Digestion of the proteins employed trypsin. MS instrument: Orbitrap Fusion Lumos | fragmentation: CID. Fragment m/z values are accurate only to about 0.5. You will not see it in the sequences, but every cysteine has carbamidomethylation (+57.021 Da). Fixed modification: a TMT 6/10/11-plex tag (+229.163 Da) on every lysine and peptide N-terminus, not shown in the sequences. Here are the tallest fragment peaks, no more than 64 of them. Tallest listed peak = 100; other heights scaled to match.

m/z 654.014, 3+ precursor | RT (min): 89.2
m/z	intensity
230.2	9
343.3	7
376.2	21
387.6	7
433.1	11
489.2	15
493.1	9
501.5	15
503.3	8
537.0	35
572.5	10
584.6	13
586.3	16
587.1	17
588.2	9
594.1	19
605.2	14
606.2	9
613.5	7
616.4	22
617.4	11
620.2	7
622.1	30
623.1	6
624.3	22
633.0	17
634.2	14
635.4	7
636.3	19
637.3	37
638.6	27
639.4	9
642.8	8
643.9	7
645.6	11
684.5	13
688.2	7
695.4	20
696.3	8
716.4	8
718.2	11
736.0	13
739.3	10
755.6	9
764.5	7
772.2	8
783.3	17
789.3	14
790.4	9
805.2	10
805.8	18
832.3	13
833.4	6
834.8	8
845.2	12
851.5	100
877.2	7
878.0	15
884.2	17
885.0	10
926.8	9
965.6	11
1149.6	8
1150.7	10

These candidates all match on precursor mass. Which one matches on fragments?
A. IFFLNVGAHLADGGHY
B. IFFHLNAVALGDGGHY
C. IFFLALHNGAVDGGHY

IFFHLNAVALGDGGHY, labeled B.

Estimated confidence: high, 99%
Matched peaks:
- 637.3: b3
- 537.0: b7++ or y11++
- 622.1: b9++
- 376.2: y3
- 594.1: y12++
- 586.3: b8++
- 501.5: b6++
- 605.2: y6
- 789.3: y8
- 736.0: y14++
- 718.2: y7
- 433.1: y4
- 790.4: y8 13C
- 755.6: b12-H2O++
- 387.6: b4++
- 343.3: b1
- 764.5: b12++